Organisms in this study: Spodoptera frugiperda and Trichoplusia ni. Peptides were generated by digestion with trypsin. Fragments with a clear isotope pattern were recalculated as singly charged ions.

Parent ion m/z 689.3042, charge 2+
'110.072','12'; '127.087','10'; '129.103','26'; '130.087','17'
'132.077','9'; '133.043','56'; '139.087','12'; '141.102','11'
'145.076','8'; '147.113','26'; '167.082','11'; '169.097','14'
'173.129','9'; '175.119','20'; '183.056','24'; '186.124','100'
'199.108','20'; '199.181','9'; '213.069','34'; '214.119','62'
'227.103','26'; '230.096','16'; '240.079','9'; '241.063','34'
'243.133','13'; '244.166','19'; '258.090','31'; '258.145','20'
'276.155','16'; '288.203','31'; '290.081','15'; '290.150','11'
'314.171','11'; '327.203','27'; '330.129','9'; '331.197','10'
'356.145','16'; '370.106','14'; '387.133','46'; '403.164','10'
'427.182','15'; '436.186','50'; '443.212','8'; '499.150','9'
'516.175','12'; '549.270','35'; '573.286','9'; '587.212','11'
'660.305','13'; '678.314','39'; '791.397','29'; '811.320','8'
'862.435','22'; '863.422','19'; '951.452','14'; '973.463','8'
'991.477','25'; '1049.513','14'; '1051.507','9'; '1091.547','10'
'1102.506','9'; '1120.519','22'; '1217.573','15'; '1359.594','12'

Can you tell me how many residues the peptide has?
Peptide length = 11 residues.

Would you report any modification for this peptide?
Yes (carbamidomethylation on C1 and carbamidomethylation on C9).

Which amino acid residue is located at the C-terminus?
The residue is lysine (K).

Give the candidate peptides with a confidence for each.
C[+57.0215]PEEAIELC[+57.0215]EK
Posterior probability: 0.99

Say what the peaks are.
  129.103 y1-18
  130.087 y1-17
  133.043 a1
  147.113 y1
  199.108 int(PE-28)
  227.103 int(PE)
  230.096 a2
  240.079 b2-18
  243.133 int(IE)
  258.090 b2
  258.145 y2-18
  276.155 y2
  290.081 int(C[+57.0215]E)
  314.171 int(EAI)
  330.129 int(EEA)
  356.145 int(PEE)
  387.133 b3
  403.164 int(ELC[+57.0215])
  427.182 int(PEEA)
  436.186 y3
  443.212 int(EEAI)
  516.175 b4
  549.270 y4
  587.212 b5
  660.305 y5-18
  678.314 y5
  791.397 y6
  862.435 y7
  973.463 y8-18
  991.477 y8
  1102.506 y9-18
  1120.519 y9
  1217.573 y10

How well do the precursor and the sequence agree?
The calculated m/z equals 689.3049; accordingly, the error equals -1.0 ppm.